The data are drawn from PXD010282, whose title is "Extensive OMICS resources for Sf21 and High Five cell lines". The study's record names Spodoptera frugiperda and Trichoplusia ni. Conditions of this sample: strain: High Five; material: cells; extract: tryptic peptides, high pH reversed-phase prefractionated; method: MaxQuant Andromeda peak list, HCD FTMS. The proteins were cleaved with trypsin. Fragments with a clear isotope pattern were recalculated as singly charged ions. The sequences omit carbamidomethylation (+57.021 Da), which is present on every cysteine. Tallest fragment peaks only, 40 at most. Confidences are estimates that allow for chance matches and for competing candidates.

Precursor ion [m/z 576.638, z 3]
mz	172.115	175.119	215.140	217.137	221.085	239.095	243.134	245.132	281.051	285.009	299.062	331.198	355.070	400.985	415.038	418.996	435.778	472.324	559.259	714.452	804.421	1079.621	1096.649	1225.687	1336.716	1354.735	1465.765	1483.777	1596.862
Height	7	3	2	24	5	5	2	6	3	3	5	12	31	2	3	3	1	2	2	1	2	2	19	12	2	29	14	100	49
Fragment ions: 175.119 y1+ +R, 472.324 y4+ +LAL, 714.452 y6+ +LE, 435.778 y7++ +R, 1096.649 y9+ +PE, 1225.687 y10+ +E, 1354.735 y11+ +E, 1483.777 y12+ +E, 1596.862 y13+ +L, 245.132 b2+ +ML, 1079.621 y9-NH3+, 1336.716 y11-H2O+, 1465.765 y12-H2O+, 217.137 a2+, 215.140 int(LE-CO), 243.134 int(LE)
Interpretation: MLEEEPERLELALR
Conf.: 0.99
Mods: none
Calculated monoisotopic mass: 1726.8924 Da
Share of listed intensity explained: 77%
Backbone bonds with an ion: 9 of 13